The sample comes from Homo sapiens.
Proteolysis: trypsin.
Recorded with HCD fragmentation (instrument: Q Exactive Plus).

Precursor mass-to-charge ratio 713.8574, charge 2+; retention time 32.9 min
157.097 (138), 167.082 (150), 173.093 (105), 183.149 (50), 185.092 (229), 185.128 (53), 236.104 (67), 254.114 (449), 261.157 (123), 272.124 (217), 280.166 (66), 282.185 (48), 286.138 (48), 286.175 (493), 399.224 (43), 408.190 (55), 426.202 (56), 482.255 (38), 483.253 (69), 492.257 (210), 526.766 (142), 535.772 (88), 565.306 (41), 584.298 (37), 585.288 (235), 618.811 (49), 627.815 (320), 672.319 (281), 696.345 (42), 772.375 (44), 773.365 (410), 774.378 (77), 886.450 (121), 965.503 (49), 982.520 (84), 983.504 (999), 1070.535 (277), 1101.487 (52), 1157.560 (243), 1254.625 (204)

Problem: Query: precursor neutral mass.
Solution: That works out to 1425.700 Da: (m/z − 1.00728) × 2.

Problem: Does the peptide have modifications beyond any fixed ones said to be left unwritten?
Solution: Yes. Present: a heavy SILAC label on R14.

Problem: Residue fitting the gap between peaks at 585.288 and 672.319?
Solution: The spacing comes out at 87.031. That corresponds to serine (S), residue mass 87.032.

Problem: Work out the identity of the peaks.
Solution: 185.128 -> y1 +R[+10.0083] | 286.175 -> y2 +T | 585.288 -> y5 +PSD | 672.319 -> y6 +S | 773.365 -> y7 +T | 886.450 -> y8 +L | 983.504 -> y9 +P | 492.257 -> y9^2 | 1070.535 -> y10 +S | 535.772 -> y10^2 | 1157.560 -> y11 +S | 1254.625 -> y12 +P | 627.815 -> y12^2 | 173.093 -> b2 +TA | 965.503 -> y9-H2O | 483.253 -> y9-H2O^2 | 526.766 -> y10-H2O^2 | 618.811 -> y12-H2O^2 | 426.202 -> b5-H2O | 157.097 -> int PS-CO | 167.082 -> int PS-H2O | 185.092 -> int PS | 254.114 -> int PSS-H2O | 272.124 -> int PSS | 286.138 -> int TSP | 399.224 -> int SPLT

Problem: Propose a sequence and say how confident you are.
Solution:
  TAPSSPLTSPSDTR[+10.0083] [0.99]

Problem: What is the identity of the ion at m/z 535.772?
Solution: m/z 535.772 is labelled y10^2, which refers to the last 10 residues (SPLTSPSDTR), charge 2+.

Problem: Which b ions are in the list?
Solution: b2.

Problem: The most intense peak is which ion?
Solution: Ion y9 is the peak at m/z 983.504: the last 9 residues (PLTSPSDTR), charge 1+.